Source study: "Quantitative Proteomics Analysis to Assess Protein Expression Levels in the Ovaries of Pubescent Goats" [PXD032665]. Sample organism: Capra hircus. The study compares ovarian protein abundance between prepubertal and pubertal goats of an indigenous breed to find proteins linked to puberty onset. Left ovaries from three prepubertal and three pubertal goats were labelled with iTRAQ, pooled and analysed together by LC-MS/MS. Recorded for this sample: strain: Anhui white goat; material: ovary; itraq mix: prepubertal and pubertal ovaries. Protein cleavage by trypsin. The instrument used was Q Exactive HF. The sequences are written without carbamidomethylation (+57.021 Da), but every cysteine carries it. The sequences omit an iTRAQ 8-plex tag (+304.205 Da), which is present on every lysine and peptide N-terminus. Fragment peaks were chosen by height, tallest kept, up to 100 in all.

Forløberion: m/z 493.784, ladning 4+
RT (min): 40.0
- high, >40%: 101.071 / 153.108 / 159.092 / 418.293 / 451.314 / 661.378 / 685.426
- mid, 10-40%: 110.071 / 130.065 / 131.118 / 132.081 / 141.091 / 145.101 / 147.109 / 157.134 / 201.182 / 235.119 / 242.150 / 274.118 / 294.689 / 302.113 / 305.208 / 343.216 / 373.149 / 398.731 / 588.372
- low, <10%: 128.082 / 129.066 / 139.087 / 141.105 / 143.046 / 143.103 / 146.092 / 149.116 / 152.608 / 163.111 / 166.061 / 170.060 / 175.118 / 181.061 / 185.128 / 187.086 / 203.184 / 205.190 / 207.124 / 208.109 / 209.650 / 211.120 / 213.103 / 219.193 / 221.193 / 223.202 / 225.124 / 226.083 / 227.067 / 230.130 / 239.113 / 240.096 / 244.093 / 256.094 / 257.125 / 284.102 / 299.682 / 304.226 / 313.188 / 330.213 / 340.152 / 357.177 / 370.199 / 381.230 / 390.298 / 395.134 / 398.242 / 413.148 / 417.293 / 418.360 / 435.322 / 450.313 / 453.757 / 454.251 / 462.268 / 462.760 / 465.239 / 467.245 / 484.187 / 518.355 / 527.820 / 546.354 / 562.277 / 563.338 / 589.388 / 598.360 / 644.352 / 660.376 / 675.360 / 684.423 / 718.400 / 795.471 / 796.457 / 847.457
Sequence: LQDWALQQPHK (confident)
Modifications: only the fixed ones
Chemical formula: C76[13C]14H142N24[15N]2O23
Bond coverage: 8 of 10
Neutral mass: 1971.107 Da
Stretches of unproven order: L6-Q8
Assigned peaks: Imm-W at 159.092, Imm-Q at 101.071, y3 at 685.426, b1 at 418.293, y1 at 451.314, b3 at 661.378, y3++ at 343.216, y2++ at 294.689, intact tag at 305.208, y2 at 588.372, internal LQ at 242.150, internal DW-CO at 274.118, internal DW at 302.113, Imm-H at 110.071, internal AL-CO at 157.134, y4-NH3++ at 398.731, internal DWA at 373.149, internal PH at 235.119, internal QQ at 257.125, b2 at 546.354, y5-NH3++ at 462.760, internal ALQ at 313.188, a1 at 390.298, internal QD at 244.093, internal PH-CO at 207.124, y4-NH3 at 796.457, internal AL at 185.128, y7++ at 563.338, b3-NH3 at 644.352, y6++ at 527.820, y4-H2O at 795.471, a2 at 518.355, b4 at 847.457